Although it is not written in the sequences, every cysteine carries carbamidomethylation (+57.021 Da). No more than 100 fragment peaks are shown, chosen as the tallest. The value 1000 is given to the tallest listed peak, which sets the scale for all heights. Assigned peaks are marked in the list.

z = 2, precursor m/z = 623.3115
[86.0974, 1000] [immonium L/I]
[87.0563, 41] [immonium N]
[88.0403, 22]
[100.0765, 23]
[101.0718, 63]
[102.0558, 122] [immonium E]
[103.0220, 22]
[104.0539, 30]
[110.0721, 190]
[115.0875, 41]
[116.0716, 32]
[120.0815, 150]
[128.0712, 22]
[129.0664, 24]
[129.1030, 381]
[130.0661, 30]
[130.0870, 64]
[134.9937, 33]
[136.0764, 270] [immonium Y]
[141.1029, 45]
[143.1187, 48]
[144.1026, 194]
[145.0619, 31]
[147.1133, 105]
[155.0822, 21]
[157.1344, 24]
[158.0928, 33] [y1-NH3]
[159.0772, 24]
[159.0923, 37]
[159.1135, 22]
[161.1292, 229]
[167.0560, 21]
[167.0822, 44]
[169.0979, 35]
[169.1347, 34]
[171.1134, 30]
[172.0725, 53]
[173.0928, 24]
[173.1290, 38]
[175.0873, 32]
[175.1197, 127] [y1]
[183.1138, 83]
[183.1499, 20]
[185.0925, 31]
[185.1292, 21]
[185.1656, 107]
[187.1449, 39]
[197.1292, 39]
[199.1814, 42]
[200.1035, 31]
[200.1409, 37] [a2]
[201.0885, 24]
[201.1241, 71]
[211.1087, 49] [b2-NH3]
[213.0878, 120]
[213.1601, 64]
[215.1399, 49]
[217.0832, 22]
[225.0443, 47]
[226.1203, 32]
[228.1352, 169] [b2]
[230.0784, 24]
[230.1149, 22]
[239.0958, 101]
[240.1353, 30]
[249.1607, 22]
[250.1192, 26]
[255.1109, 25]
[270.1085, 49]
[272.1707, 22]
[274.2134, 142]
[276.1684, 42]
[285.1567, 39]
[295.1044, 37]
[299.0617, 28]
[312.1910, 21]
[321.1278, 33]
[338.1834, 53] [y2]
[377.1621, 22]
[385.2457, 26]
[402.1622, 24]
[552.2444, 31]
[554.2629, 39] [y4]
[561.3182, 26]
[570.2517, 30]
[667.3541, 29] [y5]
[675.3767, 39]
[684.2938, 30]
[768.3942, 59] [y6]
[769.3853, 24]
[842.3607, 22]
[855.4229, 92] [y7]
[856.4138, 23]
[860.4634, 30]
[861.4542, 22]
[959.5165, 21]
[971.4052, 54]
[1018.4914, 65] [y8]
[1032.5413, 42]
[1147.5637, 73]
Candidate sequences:
1) LNYSTLSEYR: 99%
Modified residues: none; Calculated monoisotopic mass: 1244.6037 Da; Matched intensity: 34%; Bond coverage: 7 of 9; Protein: GmrSD restriction endonucleases N-terminal domain-containing protein (kuste4422, Q1Q598); Species: Kuenenia stuttgartiensis; Order not shown by the fragments: L1-N2, S7-E8

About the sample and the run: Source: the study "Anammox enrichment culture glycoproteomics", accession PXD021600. Species listed for the study: Candidatus Kuenenia stuttgartensis and Candidatus Brocadia sapporoensis. Recorded for this sample: material: enrichment culture biomass. For digestion, trypsin was used. Peptides were fragmented with HCD and the spectra were recorded on Q Exactive.